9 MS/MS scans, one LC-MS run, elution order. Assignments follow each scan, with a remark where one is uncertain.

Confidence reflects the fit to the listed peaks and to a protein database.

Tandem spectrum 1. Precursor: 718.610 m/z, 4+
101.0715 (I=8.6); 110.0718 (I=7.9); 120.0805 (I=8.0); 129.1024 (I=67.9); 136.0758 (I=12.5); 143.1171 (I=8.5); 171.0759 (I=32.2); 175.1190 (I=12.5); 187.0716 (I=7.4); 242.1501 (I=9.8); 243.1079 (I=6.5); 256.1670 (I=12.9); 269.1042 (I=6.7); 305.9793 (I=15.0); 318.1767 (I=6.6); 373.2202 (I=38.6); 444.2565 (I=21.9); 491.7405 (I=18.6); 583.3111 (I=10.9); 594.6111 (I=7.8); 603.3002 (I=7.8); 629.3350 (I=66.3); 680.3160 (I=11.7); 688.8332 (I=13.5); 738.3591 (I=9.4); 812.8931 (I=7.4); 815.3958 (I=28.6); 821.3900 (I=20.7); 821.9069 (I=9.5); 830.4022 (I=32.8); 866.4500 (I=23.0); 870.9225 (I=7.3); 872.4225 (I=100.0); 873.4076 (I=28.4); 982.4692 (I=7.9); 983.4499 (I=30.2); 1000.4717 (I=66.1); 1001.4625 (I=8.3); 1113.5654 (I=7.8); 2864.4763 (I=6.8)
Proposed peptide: [Acetyl]-AGIPKEEVKEAYMGNVLQGGEGQAPTR, doubtful, 35%
Observed mass: 2870.411 Da
Marked peaks: y9 872.4225, y6 629.3350, y10 1000.4717, y3 373.2202, b15^2 830.4022, b2 171.0759, y10-NH3 983.4499, y8 815.3958, b8 866.4500, y4 444.2565, b15-H2O^2 821.3900, y10-H2O^2 491.7405, a3 256.1670, y1 175.1190, imm Y 136.0758, internal PKEEV 583.3111, internal LQ 242.1501, b15-NH3^2 821.9069, imm Q 101.0715, y10-H2O 982.4692, y11 1113.5654, internal GE 187.0716, b16-H2O^2 870.9225, internal QGG 243.1079

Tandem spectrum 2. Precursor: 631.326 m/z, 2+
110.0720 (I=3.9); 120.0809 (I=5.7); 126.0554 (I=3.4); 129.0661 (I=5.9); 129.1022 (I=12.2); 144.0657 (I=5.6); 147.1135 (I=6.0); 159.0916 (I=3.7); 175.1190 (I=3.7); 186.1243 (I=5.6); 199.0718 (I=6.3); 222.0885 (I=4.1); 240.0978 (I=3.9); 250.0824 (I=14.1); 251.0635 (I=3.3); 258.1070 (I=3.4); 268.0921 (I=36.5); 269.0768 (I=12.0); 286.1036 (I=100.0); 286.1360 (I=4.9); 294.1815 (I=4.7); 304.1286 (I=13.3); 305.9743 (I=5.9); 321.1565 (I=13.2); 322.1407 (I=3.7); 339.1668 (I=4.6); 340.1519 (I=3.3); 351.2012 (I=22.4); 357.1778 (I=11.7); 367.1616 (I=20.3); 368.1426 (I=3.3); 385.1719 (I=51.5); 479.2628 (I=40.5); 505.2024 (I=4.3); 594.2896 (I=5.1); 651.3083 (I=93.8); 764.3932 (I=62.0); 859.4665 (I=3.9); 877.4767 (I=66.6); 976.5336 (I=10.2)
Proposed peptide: [Acetyl]-ENVLIGDGAGFK, leaning, 80%
Observed mass: 1260.637 Da
Marked peaks: b2 286.1036, y7 651.3083, y9 877.4767, y8 764.3932, b3 385.1719, y5 479.2628, b2-H2O 268.0921, y3 351.2012, b3-H2O 367.1616, y1-H2O 129.1022, b2-NH3 269.0768, a3 357.1778, y10 976.5336, y1 147.1135, internal GA 129.0661, imm F 120.0809, a1 144.0657, y6 594.2896, y2 294.1815, y9-H2O 859.4665, a2 258.1070, b3-NH3 368.1426

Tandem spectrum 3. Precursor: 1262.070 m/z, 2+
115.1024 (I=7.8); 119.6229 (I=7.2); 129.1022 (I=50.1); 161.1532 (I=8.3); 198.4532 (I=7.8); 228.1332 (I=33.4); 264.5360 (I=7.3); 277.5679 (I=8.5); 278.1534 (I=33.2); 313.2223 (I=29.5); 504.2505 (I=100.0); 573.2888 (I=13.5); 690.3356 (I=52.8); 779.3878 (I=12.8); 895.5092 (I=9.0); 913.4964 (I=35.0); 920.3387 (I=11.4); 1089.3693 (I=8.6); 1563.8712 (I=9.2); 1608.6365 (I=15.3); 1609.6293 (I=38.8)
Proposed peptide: GLGLKSDELPN[Deamidated]QMSMDDWPEMK at M+1, tentative, 40%; or GLGLKSDELPNQ[Deamidated]MSMDDWPEMK at M+1, doubtful, 10%; or GLGLKSDELPNQMSMDDWPEMK at M+2, doubtful, 5%
The extra dalton could be deamidation or an isotope peak.
Observed mass: 2522.125 Da (M+1 peak)
Marked peaks (best match): y4 504.2505, y5 690.3356, y1-H2O 129.1022, y13 1609.6293, b9 913.4964, b3 228.1332, y2 278.1534

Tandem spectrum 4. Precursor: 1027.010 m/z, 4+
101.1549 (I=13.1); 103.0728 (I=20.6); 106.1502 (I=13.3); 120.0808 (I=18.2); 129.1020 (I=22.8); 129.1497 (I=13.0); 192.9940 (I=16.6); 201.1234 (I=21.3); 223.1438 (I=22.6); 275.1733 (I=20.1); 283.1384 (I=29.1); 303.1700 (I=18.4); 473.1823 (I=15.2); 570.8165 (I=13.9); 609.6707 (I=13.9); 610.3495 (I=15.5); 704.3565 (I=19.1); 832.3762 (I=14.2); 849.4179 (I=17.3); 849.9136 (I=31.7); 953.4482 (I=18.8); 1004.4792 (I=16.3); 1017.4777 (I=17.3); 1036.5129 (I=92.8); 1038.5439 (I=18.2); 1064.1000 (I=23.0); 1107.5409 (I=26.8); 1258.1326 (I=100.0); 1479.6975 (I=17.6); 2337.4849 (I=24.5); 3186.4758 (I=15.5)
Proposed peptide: KM[Oxidation]DLTVNGEQLDLDPGQTLIYYVDEKAPEFSMQGLK at M+3, doubtful, 25%; or KM[Oxidation]DLTVNGEQLDLDPGQ[Deamidated]TLIYYVDEKAPEFSMQGLK at M+2, doubtful, 25%
The extra dalton could be deamidation or an isotope peak.
Observed mass: 4104.011 Da (M+3 peak)
Marked peaks (best match): y9 1036.5129, internal PGQ 283.1384, y10 1107.5409, y1-H2O 129.1020, y4^2 223.1438, b6 704.3565, imm F 120.0808, y13 1479.6975, b9 1004.4792, internal PGQTLI 610.3495

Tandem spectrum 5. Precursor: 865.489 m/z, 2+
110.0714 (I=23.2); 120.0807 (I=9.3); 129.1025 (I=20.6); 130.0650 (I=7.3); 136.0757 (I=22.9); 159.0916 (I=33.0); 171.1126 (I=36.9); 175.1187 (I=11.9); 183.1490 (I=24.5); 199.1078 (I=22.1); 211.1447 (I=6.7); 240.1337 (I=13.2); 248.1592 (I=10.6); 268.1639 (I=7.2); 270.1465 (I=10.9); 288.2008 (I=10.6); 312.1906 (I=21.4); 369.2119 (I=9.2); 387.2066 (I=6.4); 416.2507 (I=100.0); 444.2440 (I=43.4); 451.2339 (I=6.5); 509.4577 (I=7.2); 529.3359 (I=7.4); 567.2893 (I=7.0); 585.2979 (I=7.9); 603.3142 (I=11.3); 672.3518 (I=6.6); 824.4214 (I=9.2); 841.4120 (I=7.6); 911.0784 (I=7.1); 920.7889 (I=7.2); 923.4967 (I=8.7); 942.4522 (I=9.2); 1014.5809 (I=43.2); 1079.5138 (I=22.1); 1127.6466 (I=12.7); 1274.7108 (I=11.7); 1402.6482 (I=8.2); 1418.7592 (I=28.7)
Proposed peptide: TPIGSFLGS[Formyl]LSLLPATK, tentative, 45%; or TPIGSFLGSLS[Formyl]LLPATK, tentative, 45%
Same sequence; the site is what is uncertain.
Source protein: Acetyl-CoA acetyltransferase, mitochondrial (ACAT1, P24752) | Species: Homo sapiens | Observed mass: 1728.963 Da
Marked peaks (best match): y4 416.2507, y10 1014.5809, a2 171.1126, internal PI-CO 183.1490, b2 199.1078, b3 312.1906, y1-H2O 129.1025, y11 1127.6466, y12 1274.7108, b6 603.3142, internal PAT 270.1465, y2 248.1592, imm F 120.0807, b4 369.2119, b6-H2O 585.2979, y5 529.3359, internal PIG 268.1639, internal PI 211.1447

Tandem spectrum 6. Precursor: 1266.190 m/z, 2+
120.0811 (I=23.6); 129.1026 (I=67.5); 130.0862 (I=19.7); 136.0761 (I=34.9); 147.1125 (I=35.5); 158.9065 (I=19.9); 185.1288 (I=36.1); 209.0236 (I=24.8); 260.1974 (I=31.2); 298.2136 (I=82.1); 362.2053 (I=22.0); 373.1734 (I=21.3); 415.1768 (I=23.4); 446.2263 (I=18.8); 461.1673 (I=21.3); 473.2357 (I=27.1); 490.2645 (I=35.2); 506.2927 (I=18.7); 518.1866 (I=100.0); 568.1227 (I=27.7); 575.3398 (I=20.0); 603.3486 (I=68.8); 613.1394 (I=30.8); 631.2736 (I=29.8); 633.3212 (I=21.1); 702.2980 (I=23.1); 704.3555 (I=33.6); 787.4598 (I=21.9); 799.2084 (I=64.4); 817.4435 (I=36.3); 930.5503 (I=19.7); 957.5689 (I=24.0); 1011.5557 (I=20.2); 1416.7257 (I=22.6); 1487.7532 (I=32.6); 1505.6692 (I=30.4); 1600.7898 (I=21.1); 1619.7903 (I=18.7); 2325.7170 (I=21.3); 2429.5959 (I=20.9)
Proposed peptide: IAILSGDFLLANAC[Carbamidomethyl]NGLALLQNTK at M+1, fairly confident, 90%
Elemental formula: C112H188N30O34S | Source protein: All trans-polyprenyl-diphosphate synthase PDSS2 (PDSS2, Q86YH6) | Species: Homo sapiens | Observed mass: 2530.365 Da (M+1 peak) | Order taken from the database: I1-A2, L4-F8, N12-N15, G16-L17, A18-L19, N22-T23
Marked peaks: b3 298.2136, y5 603.3486, y1-H2O 129.1026, b8 817.4435, b2 185.1288, y1 147.1125, y4 490.2645, y14 1487.7532, y4-NH3 473.2357, y9 957.5689, imm F 120.0811, y13 1416.7257, y3 362.2053, y7 787.4598, internal LSGD 373.1734, y1-NH3 130.0862

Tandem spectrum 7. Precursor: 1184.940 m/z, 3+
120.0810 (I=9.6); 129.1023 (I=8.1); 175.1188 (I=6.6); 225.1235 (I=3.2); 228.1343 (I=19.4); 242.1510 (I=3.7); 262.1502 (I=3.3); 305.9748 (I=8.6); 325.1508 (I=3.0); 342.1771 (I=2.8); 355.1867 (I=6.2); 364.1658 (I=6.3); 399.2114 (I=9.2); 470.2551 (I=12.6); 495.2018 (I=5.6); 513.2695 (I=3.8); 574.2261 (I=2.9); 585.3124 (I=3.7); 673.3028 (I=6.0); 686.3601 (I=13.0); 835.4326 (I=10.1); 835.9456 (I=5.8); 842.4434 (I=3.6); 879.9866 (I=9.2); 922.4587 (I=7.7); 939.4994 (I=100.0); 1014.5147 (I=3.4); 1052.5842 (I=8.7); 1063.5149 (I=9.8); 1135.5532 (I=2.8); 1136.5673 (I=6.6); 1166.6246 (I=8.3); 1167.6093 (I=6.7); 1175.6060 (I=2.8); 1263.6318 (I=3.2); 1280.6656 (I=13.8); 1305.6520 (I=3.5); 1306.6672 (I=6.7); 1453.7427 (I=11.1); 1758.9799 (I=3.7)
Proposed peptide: LNIGDLQVTKETIEDVEEMLNNLPGVTSVHSR at M+2, fairly confident, 85%
Elemental formula: C151H252N42O54S | Source protein: 26S proteasome non-ATPase regulatory subunit 13 (PSMD13, Q9UNM6) | Species: Homo sapiens | Observed mass: 3551.798 Da (M+2 peak) | Order taken from the database: L1-N2, I3-D5, L6-I13, E14-D15, V16-L20, G25-V26, S28-V29
Marked peaks: y9 939.4994, b2 228.1343, y12 1280.6656, y6 686.3601, y9^2 470.2551, b15^2 835.4326, y19^2 1063.5149, y3 399.2114, y10 1052.5842, y11 1166.6246, y9-NH3 922.4587, b23^2 1306.6672, y1 175.1188, b5 513.2695, y5 585.3124, internal LQ 242.1510, y8 842.4434, y2 262.1502, y12-NH3 1263.6318, internal LNN 342.1771

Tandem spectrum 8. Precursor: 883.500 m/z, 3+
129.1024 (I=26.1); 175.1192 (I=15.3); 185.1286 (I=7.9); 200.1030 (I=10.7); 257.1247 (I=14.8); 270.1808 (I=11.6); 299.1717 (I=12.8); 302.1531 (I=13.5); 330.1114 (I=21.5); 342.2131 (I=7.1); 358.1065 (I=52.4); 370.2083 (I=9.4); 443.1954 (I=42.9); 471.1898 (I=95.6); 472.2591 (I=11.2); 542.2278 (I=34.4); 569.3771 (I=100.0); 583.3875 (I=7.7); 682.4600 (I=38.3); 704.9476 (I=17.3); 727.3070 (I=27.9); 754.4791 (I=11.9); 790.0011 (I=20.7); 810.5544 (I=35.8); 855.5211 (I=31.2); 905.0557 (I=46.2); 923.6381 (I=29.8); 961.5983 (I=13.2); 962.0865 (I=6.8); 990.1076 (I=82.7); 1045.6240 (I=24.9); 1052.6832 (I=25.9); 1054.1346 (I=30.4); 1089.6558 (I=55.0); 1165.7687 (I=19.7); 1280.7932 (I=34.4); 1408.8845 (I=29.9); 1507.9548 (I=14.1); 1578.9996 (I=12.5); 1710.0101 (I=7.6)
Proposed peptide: C[Pyro-carbamidomethyl]DVIAQGIVMAVKDLEIKIPVVVR, leaning, 70%
Observed mass: 2647.478 Da
Marked peaks: y5 569.3771, b4 471.1898, y18^2 990.1076, y20^2 1089.6558, b3 358.1065, y16^2 905.0557, a4 443.1954, y6 682.4600, y7 810.5544, y11 1280.7932, b5 542.2278, y15^2 855.5211, y19^2 1054.1346, y12 1408.8845, y8 923.6381, b7 727.3070, y9 1052.6832, y19-NH3^2 1045.6240, a3 330.1114, y14^2 790.0011, y10 1165.7687, y12^2 704.9476, y1 175.1192, internal AQG 257.1247, y13 1507.9548, internal VMA 302.1531, y17^2 961.5983, internal QGI 299.1717, y14 1578.9996, y13^2 754.4791, internal GIV 270.1808, internal AQ 200.1030, internal IAQG 370.2083, internal IA 185.1286, y10^2 583.3875

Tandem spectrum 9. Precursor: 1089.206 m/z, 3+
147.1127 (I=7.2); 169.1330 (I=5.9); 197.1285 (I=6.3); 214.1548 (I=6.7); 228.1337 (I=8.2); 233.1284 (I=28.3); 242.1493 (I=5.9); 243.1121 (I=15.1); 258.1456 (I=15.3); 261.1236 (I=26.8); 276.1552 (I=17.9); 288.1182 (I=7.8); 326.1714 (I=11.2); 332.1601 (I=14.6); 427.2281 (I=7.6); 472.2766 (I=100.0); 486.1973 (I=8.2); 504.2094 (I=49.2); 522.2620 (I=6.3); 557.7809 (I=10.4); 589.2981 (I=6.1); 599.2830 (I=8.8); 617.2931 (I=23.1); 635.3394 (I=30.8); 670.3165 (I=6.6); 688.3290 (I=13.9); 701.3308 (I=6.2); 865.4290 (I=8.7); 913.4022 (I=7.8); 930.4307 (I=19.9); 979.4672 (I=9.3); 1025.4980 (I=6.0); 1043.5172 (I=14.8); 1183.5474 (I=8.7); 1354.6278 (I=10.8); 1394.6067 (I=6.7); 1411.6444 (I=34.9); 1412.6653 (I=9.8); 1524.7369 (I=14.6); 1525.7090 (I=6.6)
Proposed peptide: [Acetyl]-AFAGDIANQLATDAVQILGGNGFNTEYPVEK, fairly confident, 85%
Elemental formula: C145H221N37O49 | Source protein: Medium-chain specific acyl-CoA dehydrogenase, mitochondrial (ACADM, P11310) | Species: Homo sapiens | Observed mass: 3264.596 Da | Order taken from the database: A1-F2, G4-D5, N8-Q9, A11-I17, G20-F23, T25-E26, P28-V29
Marked peaks: y4 472.2766, b5 504.2094, y13 1411.6444, y5 635.3394, a2 233.1284, b2 261.1236, b6 617.2931, b9 930.4307, y2 276.1552, y2-H2O 258.1456, b2-H2O 243.1121, b10 1043.5172, y14 1524.7369, b3 332.1601, b7 688.3290, internal PVE 326.1714, y12 1354.6278, y8 979.4672, b6-H2O 599.2830, y7 865.4290, b5-H2O 486.1973, internal VQ 228.1337, b9-NH3 913.4022, internal ATD 288.1182, internal IANQ 427.2281, y1 147.1127, internal QL-CO 214.1548, b7-H2O 670.3165, internal PV 197.1285, a6 589.2981, b10-H2O 1025.4980, internal PV-CO 169.1330, internal QL 242.1493

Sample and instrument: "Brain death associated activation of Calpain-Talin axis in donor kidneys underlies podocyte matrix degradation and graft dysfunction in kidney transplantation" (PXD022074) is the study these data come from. The sample was prepared from Homo sapiens. Sample conditions: run type: fraction series; material: kidney cortex biopsy, pooled; fraction: gel slice 15. The proteins underwent trypsin digestion. Analysis was carried out on Q Exactive HF.